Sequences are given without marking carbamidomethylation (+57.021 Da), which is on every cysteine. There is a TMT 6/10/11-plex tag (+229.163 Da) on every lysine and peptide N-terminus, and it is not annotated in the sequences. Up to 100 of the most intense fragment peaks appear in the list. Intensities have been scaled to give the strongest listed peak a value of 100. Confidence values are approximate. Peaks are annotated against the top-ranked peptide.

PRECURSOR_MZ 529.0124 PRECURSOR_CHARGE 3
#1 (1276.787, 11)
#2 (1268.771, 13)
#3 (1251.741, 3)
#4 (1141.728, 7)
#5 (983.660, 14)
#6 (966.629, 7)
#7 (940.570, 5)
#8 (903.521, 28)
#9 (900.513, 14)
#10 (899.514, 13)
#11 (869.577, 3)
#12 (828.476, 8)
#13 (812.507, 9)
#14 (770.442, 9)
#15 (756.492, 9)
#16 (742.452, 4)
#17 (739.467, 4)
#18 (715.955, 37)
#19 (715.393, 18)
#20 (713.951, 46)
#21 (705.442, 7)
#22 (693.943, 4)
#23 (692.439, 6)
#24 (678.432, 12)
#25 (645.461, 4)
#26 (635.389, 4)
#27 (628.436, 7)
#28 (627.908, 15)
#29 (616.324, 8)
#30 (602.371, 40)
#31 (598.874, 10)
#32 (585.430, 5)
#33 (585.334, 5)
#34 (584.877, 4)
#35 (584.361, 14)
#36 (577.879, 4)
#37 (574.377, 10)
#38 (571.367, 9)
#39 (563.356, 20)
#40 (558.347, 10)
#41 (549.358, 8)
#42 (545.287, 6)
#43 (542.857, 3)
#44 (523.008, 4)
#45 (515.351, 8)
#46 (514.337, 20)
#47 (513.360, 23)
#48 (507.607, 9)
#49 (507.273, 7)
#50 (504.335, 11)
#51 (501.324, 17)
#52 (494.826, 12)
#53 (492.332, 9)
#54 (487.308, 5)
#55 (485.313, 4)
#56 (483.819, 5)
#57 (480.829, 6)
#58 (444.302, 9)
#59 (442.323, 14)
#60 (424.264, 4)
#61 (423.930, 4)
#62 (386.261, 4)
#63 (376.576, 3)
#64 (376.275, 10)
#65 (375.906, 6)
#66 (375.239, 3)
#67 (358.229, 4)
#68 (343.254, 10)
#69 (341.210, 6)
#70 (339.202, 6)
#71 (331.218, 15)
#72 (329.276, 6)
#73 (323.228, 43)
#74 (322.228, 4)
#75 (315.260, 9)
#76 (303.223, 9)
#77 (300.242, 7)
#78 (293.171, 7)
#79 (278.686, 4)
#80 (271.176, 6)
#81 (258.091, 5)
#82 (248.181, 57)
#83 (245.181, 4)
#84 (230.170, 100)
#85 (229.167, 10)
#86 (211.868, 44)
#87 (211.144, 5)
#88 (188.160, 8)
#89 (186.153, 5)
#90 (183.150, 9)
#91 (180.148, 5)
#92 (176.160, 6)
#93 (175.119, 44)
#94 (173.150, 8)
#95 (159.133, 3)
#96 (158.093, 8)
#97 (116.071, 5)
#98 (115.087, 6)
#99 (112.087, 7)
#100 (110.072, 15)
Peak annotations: y1 +R (175.119), y3 +LK (645.461), y6 +PLQ (983.660), y6(2+) (492.332), y7(2+) +T (542.857), y8 +G (1141.728), y8(2+) (571.367), y9(2+) +L (627.908), b1 +T (331.218), b2 +L (444.302), b3 +G (501.324), b4 +T (602.371), b6 +PL (812.507), b7 +Q (940.570), y1-NH3 (158.093), y2-NH3 (515.351), y3-NH3 (628.436), y4-NH3 (756.492), y5-NH3 (869.577), y6-NH3 (966.629), y6-NH3(2+) (483.819), b4-H2O (584.361), a1 (303.223), a4 (574.377), p-H2O(3+) (523.008), int PLQ (339.202), immonium R-NH3 (112.087), whole tag (230.170)
Putative IDs:
  TLGTPLQLKR: 99%
Formula: C66[13C]8H131N17[15N]2O18
Calculated monoisotopic mass: 1584.0129 Da
Backbone bonds with an ion: 7 of 9
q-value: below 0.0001
Precursor neutral mass: 1584.015 Da
Stretches of unproven order: P5-L6, L8-K9
Likely co-fragmented peptide: IVAPCLR (2+), giving b2 (442.323), b3 (513.360), y4 (545.287), y5 (616.324), y6 (715.393), b5 (770.442)

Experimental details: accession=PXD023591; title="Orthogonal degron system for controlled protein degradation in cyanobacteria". The sample under study is from Synechococcus elongatus PCC 7942 = FACHB-805. Protease: trypsin.